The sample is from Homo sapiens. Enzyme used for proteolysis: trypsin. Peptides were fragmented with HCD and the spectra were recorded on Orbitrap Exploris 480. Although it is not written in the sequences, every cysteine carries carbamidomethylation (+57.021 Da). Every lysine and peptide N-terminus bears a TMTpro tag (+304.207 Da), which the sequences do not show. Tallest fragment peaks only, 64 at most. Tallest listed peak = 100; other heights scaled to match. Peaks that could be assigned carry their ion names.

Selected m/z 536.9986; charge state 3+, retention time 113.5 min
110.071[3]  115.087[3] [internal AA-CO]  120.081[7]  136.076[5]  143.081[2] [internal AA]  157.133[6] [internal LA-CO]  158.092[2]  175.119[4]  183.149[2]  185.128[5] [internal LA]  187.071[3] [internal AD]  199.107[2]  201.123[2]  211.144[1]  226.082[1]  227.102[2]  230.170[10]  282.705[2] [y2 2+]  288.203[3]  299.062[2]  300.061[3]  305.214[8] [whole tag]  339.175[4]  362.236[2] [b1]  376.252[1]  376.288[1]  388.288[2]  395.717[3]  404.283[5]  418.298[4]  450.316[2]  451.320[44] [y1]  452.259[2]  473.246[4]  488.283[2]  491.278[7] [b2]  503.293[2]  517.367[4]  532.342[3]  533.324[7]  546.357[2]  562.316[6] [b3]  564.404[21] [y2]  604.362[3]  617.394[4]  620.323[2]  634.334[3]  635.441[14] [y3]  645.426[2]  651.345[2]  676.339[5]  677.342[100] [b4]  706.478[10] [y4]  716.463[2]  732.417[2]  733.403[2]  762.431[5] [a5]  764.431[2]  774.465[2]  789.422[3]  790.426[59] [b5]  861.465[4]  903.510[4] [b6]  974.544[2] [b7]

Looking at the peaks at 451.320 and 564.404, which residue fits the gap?
The distance between the peaks is 113.084, which fits the residue mass of leucine or isoleucine (L/I), 113.084.

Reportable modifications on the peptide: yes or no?
Nope.

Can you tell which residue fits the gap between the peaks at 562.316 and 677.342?
The spacing comes out at 115.026. That corresponds to aspartate (D), residue mass 115.027.

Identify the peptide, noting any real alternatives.
GEADILAALK
P(correct): 99%
Runners-up: none found

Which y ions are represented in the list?
y1, y2, y3 and y4.

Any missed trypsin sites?
There are none.

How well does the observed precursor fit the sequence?
Calculated m/z 536.9987 implies an error of -0.2 ppm.

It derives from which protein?
Tripartite motif-containing protein 26 (TRIM26, Q12899), residues 170 to 179.